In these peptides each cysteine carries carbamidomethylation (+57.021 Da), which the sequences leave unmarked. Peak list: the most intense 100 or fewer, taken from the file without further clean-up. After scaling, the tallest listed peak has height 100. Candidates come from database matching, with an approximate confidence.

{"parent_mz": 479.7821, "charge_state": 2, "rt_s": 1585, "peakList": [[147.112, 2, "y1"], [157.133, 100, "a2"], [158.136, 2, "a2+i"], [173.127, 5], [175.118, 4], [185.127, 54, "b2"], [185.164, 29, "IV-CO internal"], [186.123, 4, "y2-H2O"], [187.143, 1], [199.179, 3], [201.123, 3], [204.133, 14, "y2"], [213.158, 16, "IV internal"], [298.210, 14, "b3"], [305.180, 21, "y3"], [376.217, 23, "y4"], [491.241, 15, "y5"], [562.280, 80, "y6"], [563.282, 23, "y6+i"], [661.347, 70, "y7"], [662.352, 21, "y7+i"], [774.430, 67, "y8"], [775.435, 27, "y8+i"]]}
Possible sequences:
* AIIVADATGK (high)
Elemental formula: C42H75N11O14
Matched intensity: 97%
Backbone bonds with an ion: 8 of 9
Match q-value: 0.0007
Neutral mass: 957.550 Da

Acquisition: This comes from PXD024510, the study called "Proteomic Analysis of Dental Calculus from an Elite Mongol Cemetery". Dental calculus demineralised and proteins extracted by SP3 modified for calculus, trypsin digestion; nanoLC on C18 HSS T3 column, Q Exactive or Q Exactive HF, data-dependent top-12 HCD. Protease used: trypsin.